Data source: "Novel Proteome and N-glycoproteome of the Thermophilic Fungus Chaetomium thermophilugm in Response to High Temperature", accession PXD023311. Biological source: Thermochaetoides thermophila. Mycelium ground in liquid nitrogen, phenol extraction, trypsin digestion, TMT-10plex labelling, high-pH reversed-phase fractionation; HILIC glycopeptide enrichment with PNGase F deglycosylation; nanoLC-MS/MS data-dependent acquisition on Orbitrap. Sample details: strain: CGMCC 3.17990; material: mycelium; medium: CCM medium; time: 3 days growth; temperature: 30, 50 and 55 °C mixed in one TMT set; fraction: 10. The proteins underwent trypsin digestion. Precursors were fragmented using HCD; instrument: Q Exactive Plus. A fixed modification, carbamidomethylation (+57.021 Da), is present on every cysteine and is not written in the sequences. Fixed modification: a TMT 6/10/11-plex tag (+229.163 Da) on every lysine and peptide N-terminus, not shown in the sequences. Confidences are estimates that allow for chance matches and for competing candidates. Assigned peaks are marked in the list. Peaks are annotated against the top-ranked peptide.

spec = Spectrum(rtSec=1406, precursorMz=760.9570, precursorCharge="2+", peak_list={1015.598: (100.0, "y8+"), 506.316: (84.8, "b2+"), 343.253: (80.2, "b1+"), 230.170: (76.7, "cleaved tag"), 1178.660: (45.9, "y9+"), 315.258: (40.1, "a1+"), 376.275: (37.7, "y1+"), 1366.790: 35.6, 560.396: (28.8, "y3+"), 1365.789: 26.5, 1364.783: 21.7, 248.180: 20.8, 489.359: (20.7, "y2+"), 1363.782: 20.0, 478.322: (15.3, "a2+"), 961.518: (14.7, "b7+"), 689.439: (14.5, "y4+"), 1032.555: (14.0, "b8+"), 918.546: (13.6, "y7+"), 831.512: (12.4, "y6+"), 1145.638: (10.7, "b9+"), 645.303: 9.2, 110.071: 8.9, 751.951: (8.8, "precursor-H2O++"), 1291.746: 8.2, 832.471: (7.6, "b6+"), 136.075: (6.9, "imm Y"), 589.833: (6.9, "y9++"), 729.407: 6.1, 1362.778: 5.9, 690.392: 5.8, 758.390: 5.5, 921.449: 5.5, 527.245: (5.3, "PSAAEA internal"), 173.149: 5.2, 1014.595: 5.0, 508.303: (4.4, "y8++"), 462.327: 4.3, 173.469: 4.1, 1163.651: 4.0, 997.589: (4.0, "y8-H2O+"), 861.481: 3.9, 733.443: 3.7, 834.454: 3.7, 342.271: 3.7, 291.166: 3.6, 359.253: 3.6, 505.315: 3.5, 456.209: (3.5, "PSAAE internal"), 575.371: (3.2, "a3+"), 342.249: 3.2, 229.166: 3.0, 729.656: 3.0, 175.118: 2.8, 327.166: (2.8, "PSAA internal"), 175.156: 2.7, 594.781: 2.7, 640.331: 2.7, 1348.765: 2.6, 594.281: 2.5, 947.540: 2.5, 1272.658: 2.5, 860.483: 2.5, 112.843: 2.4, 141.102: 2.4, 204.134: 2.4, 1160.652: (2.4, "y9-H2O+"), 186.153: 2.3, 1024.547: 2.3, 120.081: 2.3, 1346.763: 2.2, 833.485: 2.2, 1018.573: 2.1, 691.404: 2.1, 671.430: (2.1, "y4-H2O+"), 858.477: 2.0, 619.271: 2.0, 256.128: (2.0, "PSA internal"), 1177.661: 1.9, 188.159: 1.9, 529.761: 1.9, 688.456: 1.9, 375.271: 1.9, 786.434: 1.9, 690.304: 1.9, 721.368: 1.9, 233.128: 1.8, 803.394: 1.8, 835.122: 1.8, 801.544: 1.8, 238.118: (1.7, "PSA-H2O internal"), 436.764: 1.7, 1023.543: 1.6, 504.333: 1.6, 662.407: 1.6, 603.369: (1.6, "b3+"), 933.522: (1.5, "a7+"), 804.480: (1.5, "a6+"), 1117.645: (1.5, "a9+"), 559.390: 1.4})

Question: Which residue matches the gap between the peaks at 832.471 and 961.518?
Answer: That is a gap of 129.047, so it matches glutamate (E) (residue mass 129.043).

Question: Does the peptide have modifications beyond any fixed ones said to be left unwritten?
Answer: Negative.

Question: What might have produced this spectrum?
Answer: IYPSAAEALK (confidence 0.99)
Probable co-eluting peptide: TNEFLIAQK (2+), giving y2+ 504.33, y4+ 688.46, b4+ 721.37, b5+ 834.45, b6+ 947.54, b7+ 1018.57